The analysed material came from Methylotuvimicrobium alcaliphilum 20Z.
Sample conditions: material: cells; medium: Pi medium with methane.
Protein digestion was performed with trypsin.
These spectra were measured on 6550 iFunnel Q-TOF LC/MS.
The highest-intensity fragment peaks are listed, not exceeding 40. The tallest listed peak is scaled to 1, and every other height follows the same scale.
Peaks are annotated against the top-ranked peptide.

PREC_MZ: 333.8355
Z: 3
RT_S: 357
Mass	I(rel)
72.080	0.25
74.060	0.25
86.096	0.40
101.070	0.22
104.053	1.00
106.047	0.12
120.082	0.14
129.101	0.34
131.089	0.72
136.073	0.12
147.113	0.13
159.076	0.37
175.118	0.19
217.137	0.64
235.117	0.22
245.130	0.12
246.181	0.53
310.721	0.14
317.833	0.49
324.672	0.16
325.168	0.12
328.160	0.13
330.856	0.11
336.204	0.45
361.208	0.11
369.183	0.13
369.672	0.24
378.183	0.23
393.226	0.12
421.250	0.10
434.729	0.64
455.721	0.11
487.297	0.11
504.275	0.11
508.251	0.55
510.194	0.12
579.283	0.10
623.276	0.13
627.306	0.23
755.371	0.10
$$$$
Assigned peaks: imm. M at 104.053, y7^2+ at 434.729, a2 at 217.137, internal IQEH at 508.251, y2 at 246.181, imm. L/I at 86.096, y1-H2O at 129.101, imm. V at 72.080, y1^2+ at 74.060, y6-NH3^2+ at 369.672, y6^2+ at 378.183, y5 at 627.306, imm. Q at 101.070, precursor-NH3^3+ at 328.160, y6-H2O^2+ at 369.183, y1 at 147.113, internal QEHD at 510.194, b2 at 245.130, y3 at 361.208, y6 at 755.371
Shortlist:
#1 MIQEHDVK (prob. 0.99)
Modified residues: none; Chemical formula: C42H70N12O14S; Theoretical neutral mass: 998.4855 Da; Matched intensity: 61%; From protein: Glutamine synthetase (glnA, G4T2S0); Species: Methylotuvimicrobium alcaliphilum; Stretches of unproven order: E4-H5